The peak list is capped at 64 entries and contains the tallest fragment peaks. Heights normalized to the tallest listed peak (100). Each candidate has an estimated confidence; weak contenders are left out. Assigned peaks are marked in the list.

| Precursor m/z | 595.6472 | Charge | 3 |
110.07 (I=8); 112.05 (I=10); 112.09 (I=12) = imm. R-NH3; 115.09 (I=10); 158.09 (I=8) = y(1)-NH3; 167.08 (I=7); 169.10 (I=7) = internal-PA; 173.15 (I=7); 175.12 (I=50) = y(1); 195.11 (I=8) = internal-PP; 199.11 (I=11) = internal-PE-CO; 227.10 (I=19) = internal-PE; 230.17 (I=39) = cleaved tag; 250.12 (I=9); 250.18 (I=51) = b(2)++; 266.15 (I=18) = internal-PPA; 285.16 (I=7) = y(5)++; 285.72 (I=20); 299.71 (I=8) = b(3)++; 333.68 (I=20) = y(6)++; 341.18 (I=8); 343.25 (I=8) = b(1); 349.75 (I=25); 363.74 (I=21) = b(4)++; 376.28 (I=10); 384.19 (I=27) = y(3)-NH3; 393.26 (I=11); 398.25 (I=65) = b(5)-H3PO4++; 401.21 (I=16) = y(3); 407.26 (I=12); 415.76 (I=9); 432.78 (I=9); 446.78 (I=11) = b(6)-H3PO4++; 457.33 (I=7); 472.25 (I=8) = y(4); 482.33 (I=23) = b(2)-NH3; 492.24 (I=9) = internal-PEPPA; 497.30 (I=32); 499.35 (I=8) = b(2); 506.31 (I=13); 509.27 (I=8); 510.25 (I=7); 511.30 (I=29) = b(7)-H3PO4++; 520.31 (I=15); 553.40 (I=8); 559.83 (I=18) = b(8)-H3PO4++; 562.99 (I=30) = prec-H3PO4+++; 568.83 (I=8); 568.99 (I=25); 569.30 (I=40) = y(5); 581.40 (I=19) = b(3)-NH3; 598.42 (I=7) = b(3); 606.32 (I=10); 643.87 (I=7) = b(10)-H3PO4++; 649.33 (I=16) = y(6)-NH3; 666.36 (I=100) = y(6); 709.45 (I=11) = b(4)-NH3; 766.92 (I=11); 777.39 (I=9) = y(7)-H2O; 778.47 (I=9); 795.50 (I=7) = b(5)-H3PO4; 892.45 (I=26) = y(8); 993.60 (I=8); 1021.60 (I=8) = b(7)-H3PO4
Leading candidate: [TMT6plex]-LRVQS[Phospho]PEPPAPER, probability 99%
Modified residues: a TMT 6/10/11-plex tag on the N-terminus and phosphorylation on S5
Formula: C72[13C]4H127N21[15N]O25P
Error: +0.7 ppm
Share of listed intensity explained: 71%
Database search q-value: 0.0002
Organism: Homo sapiens
Measured neutral mass: 1783.920 Da
Order not shown by the fragments: P6-E7, P11-E12

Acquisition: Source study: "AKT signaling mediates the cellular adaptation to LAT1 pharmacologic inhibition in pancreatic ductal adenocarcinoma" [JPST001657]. Organism of origin: Homo sapiens. The study asks how pancreatic cancer cells adapt to pharmacologic inhibition of the amino acid transporter LAT1. MIA PaCa-2 cells were treated with the LAT1 inhibitor JPH203, and a second experiment combined it with the AKT inhibitor MK-2206. Each experiment is one TMT-multiplexed set: the phosphoproteomics set was enriched by IMAC and run as several fractions, and the combination set was run as two runs. Proteins were cut into peptides with trypsin. Instrument | Q Exactive.